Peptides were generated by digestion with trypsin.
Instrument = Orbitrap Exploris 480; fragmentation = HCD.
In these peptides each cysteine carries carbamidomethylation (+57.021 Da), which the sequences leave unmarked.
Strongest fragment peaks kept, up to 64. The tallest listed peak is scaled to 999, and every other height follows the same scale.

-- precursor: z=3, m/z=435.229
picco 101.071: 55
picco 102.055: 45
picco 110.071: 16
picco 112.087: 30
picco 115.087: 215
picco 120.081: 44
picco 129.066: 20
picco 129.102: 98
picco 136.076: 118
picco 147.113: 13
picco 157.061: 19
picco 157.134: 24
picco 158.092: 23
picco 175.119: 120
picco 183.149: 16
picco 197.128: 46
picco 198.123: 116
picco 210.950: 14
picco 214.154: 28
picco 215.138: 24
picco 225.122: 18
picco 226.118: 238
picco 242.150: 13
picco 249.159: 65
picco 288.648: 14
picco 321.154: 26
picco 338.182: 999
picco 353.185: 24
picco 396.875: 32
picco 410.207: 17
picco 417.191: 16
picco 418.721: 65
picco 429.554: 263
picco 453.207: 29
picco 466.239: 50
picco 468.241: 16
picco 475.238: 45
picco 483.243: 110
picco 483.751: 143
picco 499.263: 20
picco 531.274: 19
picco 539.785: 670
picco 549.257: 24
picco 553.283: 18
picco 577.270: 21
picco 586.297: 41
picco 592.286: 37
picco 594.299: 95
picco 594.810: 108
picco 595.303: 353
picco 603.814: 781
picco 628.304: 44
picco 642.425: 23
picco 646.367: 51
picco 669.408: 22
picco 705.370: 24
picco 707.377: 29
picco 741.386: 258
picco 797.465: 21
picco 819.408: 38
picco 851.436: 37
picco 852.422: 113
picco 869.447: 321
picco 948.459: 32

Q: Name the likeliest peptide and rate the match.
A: PQLENLRDYR
Chance of being right: 0.99

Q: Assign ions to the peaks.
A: [(338.182, "y(2)"), (603.814, "y(9)^2"), (539.785, "y(8)^2"), (595.303, "y(9)-NH3^2"), (429.554, "parent-NH3^3"), (226.118, "b(2)"), (483.751, "b(8)^2"), (175.119, "y(1)"), (136.076, "immonium Y"), (198.123, "a(2)"), (483.243, "y(7)^2"), (594.810, "y(9)-H2O^2"), (418.721, "y(6)^2"), (101.071, "immonium Q"), (102.055, "immonium E"), (475.238, "b(8)-NH3^2"), (819.408, "y(6)-NH3"), (592.286, "y(4)-NH3"), (948.459, "y(7)-NH3"), (112.087, "immonium R-NH3"), (453.207, "y(3)"), (214.154, "int. QL-CO"), (321.154, "y(2)-NH3"), (705.370, "y(5)-NH3"), (353.185, "y(5)-NH3^2"), (158.092, "y(1)-NH3"), (499.263, "int. NLRD"), (531.274, "y(8)-NH3^2"), (410.207, "y(6)-NH3^2"), (468.241, "b(4)"), (242.150, "int. QL")]

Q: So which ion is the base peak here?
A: The peak at m/z 338.182 is y(2): the last 2 residues (YR), charge 1+.

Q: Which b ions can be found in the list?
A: b2, b4 and b8.

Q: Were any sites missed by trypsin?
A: 1 missed: after R7.

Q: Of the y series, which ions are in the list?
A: y1, y2, y3, y6, y7, y8 and y9.